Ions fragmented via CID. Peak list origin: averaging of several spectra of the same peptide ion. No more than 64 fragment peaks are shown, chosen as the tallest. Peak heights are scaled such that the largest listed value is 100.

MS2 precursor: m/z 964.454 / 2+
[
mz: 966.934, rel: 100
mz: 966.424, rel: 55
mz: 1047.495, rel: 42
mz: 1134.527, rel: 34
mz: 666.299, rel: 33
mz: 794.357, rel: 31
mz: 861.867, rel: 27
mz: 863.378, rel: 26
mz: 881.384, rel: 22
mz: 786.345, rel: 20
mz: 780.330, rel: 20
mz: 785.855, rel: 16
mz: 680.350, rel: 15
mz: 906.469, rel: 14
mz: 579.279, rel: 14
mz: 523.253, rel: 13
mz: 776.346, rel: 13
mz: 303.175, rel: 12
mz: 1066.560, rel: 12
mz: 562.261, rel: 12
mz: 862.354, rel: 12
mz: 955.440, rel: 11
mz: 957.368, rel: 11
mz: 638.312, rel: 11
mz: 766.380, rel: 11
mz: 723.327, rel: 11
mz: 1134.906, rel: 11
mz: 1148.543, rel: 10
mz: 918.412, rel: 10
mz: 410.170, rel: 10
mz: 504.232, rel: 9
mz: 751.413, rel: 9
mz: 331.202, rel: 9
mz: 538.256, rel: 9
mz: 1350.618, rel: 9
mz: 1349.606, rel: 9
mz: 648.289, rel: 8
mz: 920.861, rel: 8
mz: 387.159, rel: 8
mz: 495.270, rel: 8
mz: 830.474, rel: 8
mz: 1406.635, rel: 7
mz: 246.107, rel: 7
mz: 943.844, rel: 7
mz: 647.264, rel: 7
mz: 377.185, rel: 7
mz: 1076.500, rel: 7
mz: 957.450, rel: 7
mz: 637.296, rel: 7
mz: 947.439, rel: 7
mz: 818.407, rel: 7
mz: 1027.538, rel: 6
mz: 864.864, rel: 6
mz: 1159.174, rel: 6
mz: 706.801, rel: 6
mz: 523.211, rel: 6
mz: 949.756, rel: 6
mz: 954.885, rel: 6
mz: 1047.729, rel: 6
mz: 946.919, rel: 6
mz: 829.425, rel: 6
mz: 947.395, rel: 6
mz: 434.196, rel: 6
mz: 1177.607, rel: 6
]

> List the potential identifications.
{"GSTLYGSGASPGIMSC[Carbamidomethyl]VAGR": "very high"}

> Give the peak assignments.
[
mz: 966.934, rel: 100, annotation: ?
mz: 966.424, rel: 55, annotation: ?
mz: 1047.495, rel: 42, annotation: y10
mz: 1134.527, rel: 34, annotation: y11
mz: 666.299, rel: 33, annotation: b7
mz: 794.357, rel: 31, annotation: b9
mz: 861.867, rel: 27, annotation: ?
mz: 863.378, rel: 26, annotation: b10-H2O
mz: 881.384, rel: 22, annotation: b10
mz: 786.345, rel: 20, annotation: ?
mz: 780.330, rel: 20, annotation: y7
mz: 785.855, rel: 16, annotation: ?
mz: 680.350, rel: 15, annotation: ?
mz: 906.469, rel: 14, annotation: ?
mz: 579.279, rel: 14, annotation: b6
mz: 523.253, rel: 13, annotation: ?
mz: 776.346, rel: 13, annotation: b9-H2O
mz: 303.175, rel: 12, annotation: y3
mz: 1066.560, rel: 12, annotation: ?
mz: 562.261, rel: 12, annotation: y5
mz: 862.354, rel: 12, annotation: ?
mz: 955.440, rel: 11, annotation: prec-H2O++
mz: 957.368, rel: 11, annotation: ?
mz: 638.312, rel: 11, annotation: a7
mz: 766.380, rel: 11, annotation: ?
mz: 723.327, rel: 11, annotation: b8
mz: 1134.906, rel: 11, annotation: ?
mz: 1148.543, rel: 10, annotation: b13
mz: 918.412, rel: 10, annotation: ?
mz: 410.170, rel: 10, annotation: ?
mz: 504.232, rel: 9, annotation: b5-H2O
mz: 751.413, rel: 9, annotation: ?
mz: 331.202, rel: 9, annotation: ?
mz: 538.256, rel: 9, annotation: ?
mz: 1350.618, rel: 9, annotation: y14 iso1
mz: 1349.606, rel: 9, annotation: y14
mz: 648.289, rel: 8, annotation: b7-H2O
mz: 920.861, rel: 8, annotation: ?
mz: 387.159, rel: 8, annotation: ?
mz: 495.270, rel: 8, annotation: ?
mz: 830.474, rel: 8, annotation: ?
mz: 1406.635, rel: 7, annotation: y15
mz: 246.107, rel: 7, annotation: b3
mz: 943.844, rel: 7, annotation: ?
mz: 647.264, rel: 7, annotation: ?
mz: 377.185, rel: 7, annotation: ?
mz: 1076.500, rel: 7, annotation: ?
mz: 957.450, rel: 7, annotation: ?
mz: 637.296, rel: 7, annotation: ?
mz: 947.439, rel: 7, annotation: ?
mz: 818.407, rel: 7, annotation: ?
mz: 1027.538, rel: 6, annotation: ?
mz: 864.864, rel: 6, annotation: ?
mz: 1159.174, rel: 6, annotation: ?
mz: 706.801, rel: 6, annotation: ?
mz: 523.211, rel: 6, annotation: ?
mz: 949.756, rel: 6, annotation: ?
mz: 954.885, rel: 6, annotation: ?
mz: 1047.729, rel: 6, annotation: ?
mz: 946.919, rel: 6, annotation: ?
mz: 829.425, rel: 6, annotation: ?
mz: 947.395, rel: 6, annotation: ?
mz: 434.196, rel: 6, annotation: ?
mz: 1177.607, rel: 6, annotation: ?
]

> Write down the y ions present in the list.
y3, y5, y7, y10, y11, y14 and y15.